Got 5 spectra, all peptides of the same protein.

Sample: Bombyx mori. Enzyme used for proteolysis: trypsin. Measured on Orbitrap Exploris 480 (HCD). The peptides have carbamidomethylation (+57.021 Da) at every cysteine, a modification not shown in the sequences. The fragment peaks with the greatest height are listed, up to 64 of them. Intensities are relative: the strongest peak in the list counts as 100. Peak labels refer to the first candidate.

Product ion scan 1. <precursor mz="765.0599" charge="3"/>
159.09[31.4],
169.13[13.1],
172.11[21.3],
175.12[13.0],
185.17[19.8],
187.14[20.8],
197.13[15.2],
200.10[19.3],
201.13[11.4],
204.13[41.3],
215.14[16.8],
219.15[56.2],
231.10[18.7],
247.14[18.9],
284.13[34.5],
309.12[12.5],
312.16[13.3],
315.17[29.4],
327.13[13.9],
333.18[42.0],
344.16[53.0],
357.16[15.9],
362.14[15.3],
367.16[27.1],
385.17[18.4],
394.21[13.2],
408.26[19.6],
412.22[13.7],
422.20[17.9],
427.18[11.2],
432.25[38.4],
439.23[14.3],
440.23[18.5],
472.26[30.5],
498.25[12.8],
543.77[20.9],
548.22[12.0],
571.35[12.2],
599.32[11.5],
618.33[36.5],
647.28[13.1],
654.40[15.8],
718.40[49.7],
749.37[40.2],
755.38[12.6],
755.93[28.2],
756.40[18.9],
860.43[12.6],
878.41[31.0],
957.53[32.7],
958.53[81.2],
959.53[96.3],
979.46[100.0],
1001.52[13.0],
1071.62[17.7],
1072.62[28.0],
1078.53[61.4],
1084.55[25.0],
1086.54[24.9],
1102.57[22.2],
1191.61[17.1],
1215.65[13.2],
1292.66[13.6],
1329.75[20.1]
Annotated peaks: 204.13 -> y2, 333.18 -> y3, 432.25 -> y4, 618.33 -> y5, 749.37 -> y6, 878.41 -> y7, 979.46 -> y8, 1078.53 -> y9, 1191.61 -> y10, 1292.66 -> y11, 247.14 -> b2, 718.40 -> b6, 1001.52 -> b9, 1102.57 -> b10, 1215.65 -> b11, 315.17 -> y3-H2O, 654.40 -> b6-CH4SO, 1084.55 -> b10-H2O, 599.32 -> b11-H2O^2+, 219.15 -> a2, 169.13 -> internal-PV-CO, 187.14 -> internal-TL-CO, 197.13 -> internal-PV, 201.13 -> internal-VT, 215.14 -> internal-TL, 231.10 -> internal-ET, 284.13 -> internal-PGE, 344.16 -> internal-PVM[Oxidation], 362.14 -> internal-TEM, 385.17 -> internal-PGET, 472.26 -> internal-KPVM[Oxidation], 498.25 -> internal-PGETL, 548.22 -> internal-TEMW, 159.09 -> immonium W
Proposed peptide: FVKPVM[Oxidation]PGETLVTEMWVEGK
Est. probability: 99%

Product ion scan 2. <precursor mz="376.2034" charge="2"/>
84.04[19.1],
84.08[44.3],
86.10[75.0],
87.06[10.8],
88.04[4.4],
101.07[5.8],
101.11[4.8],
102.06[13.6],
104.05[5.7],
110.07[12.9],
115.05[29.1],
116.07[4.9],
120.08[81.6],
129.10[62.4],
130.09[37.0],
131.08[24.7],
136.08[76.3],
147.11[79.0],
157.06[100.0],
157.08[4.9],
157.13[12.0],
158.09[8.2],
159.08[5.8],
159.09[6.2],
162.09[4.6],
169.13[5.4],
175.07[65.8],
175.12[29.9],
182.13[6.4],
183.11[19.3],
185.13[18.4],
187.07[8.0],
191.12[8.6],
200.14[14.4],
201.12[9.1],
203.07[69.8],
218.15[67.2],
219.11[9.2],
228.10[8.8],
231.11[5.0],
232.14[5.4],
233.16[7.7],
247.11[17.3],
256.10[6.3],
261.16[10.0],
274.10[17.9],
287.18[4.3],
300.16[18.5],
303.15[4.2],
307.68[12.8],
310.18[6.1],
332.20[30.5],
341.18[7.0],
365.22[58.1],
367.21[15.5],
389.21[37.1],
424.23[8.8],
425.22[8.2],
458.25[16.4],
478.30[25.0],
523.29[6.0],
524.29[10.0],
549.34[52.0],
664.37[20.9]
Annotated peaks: 147.11 -> y1, 218.15 -> y2, 365.22 -> y3, 478.30 -> y4, 549.34 -> y5, 664.37 -> y6, 203.07 -> b2, 274.10 -> b3, 129.10 -> y1-H2O, 130.09 -> y1-NH3, 200.14 -> y2-H2O, 201.12 -> y2-NH3, 256.10 -> b3-H2O, 175.07 -> a2, 157.13 -> internal-AL-CO, 159.08 -> internal-DA-CO, 185.13 -> internal-AL, 187.07 -> internal-DA, 191.12 -> internal-FA-CO, 219.11 -> internal-FA, 233.16 -> internal-LF-CO, 261.16 -> internal-LF, 300.16 -> internal-DAL, 332.20 -> internal-ALF, 84.08 -> immonium K-NH3, 86.10 -> immonium L/I, 88.04 -> immonium D, 101.11 -> immonium K, 120.08 -> immonium F
Proposed peptide: SDALFAK
Est. probability: 99%

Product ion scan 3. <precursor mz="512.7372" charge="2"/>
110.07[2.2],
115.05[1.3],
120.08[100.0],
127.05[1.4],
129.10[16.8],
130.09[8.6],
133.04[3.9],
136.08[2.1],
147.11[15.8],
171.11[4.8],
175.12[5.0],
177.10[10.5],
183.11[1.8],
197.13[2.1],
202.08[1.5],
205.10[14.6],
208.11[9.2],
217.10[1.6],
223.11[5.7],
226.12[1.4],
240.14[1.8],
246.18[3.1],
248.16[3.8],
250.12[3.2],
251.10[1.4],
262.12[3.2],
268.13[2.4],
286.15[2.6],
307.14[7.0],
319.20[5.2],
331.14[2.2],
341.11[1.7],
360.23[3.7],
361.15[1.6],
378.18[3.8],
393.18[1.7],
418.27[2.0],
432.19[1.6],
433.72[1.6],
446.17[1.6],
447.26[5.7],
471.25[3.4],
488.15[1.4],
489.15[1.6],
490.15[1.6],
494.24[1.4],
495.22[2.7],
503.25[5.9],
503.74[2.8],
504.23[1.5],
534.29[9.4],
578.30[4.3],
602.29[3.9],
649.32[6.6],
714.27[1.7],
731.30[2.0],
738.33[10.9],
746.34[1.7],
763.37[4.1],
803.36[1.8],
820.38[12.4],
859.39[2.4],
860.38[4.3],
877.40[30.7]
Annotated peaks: 147.11 -> y1, 246.18 -> y2, 360.23 -> y3, 447.26 -> y4, 534.29 -> y5, 649.32 -> y6, 763.37 -> y7, 820.38 -> y8, 877.40 -> y9, 205.10 -> b2, 262.12 -> b3, 129.10 -> y1-H2O, 130.09 -> y1-NH3, 746.34 -> y7-NH3, 803.36 -> y8-NH3, 859.39 -> y9-H2O, 860.38 -> y9-NH3, 177.10 -> a2, 503.74 -> p-H2O^2+, 115.05 -> internal-GG, 202.08 -> internal-SN, 120.08 -> immonium F
Proposed peptide: FGGNDSSNVK
Est. probability: 99%

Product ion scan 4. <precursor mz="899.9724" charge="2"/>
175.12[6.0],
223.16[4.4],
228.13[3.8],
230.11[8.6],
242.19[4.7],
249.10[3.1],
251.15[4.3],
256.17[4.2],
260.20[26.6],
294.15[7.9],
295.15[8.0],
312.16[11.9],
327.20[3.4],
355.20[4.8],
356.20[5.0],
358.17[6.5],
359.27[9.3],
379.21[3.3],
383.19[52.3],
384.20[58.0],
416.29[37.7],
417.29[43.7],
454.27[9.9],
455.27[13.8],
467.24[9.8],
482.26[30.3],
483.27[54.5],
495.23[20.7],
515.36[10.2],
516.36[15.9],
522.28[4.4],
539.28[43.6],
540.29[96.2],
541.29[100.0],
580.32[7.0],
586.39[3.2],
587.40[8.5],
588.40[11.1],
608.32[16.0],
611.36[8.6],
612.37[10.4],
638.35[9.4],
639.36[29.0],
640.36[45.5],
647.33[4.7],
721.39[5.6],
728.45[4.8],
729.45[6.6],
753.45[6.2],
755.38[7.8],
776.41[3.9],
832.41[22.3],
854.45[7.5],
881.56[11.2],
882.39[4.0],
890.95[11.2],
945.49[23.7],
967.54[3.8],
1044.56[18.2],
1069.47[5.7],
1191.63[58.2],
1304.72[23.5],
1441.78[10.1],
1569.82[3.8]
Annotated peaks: 175.12 -> y1, 647.33 -> y7, 832.41 -> y9, 945.49 -> y10, 1044.56 -> y11, 1191.63 -> y12, 1304.72 -> y13, 1441.78 -> y14, 721.39 -> y14^2+, 1569.82 -> y15, 230.11 -> b2, 358.17 -> b3, 495.23 -> b4, 608.32 -> b5, 755.38 -> b6, 854.45 -> b7, 967.54 -> b8, 467.24 -> a4, 580.32 -> a5, 379.21 -> internal-QHI
Proposed peptide: TQQHIFVLGQGGFGGPR
Est. probability: 99%

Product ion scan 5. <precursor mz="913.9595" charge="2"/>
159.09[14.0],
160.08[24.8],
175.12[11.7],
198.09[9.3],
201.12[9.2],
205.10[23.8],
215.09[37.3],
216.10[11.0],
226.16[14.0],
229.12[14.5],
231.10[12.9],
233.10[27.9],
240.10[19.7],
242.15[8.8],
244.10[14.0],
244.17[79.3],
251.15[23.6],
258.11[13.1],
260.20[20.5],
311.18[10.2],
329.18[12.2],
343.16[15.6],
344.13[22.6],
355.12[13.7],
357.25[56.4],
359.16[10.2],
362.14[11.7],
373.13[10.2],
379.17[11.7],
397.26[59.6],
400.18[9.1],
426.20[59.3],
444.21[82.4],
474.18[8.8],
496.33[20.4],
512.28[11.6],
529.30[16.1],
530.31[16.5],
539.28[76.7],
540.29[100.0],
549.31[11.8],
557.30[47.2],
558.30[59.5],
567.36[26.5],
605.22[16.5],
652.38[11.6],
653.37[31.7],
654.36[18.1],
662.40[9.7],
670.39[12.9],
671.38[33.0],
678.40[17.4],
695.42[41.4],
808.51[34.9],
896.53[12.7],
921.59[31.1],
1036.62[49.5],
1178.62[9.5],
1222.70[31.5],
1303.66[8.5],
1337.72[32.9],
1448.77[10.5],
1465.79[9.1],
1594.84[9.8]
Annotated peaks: 260.20 -> y2, 397.26 -> y3, 496.33 -> y4, 567.36 -> y5, 695.42 -> y6, 808.51 -> y7, 921.59 -> y8, 1036.62 -> y9, 1222.70 -> y10, 1337.72 -> y11, 1465.79 -> y12, 1594.84 -> y13, 233.10 -> b2, 362.14 -> b3, 605.22 -> b5, 678.40 -> y6-NH3, 1448.77 -> y12-NH3, 215.09 -> b2-H2O, 344.13 -> b3-H2O, 205.10 -> a2, 359.16 -> internal-TEQ, 474.18 -> internal-TEQD, 159.09 -> immonium W
Proposed peptide: MTEQDWDLIQAVHLK
Est. probability: 99%

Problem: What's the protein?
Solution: Peroxisomal multifunctional enzyme type 2 (101745499, A0A8R2AN00).

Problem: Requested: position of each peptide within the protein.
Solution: MTEQDWDLIQAVHLK (109-123), TQQHIFVLGQGGFGGPR (440-456), FGGNDSSNVK (531-540), FVKPVMPGETLVTEMWVEGK (546-565), SDALFAK (612-618).

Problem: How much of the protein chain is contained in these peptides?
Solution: The sequence coverage is 69 of 722 residues, equal to 10%.